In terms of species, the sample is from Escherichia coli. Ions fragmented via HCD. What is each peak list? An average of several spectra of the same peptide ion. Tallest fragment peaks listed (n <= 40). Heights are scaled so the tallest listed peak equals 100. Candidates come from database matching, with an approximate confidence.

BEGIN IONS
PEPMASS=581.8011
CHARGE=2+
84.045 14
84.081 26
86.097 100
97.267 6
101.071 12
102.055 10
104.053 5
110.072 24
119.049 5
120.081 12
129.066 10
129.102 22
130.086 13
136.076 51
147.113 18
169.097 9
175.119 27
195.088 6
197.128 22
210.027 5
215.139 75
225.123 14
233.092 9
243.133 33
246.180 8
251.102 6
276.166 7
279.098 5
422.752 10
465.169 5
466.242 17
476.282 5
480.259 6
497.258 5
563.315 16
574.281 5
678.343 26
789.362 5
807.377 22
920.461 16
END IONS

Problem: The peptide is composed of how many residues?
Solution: Number of residues: 10.

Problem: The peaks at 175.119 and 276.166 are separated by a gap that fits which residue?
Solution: It works out to 101.047, which fits threonine (T) (residue mass 101.048).

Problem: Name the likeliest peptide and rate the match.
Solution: EILQ[Deamidated]DSTVTR, probability 99%

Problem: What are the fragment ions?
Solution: 84.045: E-H2O immonium, 86.097: L/I immonium, 102.055: a1, 175.119: y1, 215.139: a2, 225.123: b2-H2O, 243.133: b2, 276.166: y2, 476.282: y4, 563.315: y5, 678.343: y6, 807.377: y7, 920.461: y8

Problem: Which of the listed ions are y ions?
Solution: y1, y2, y4, y5, y6, y7 and y8.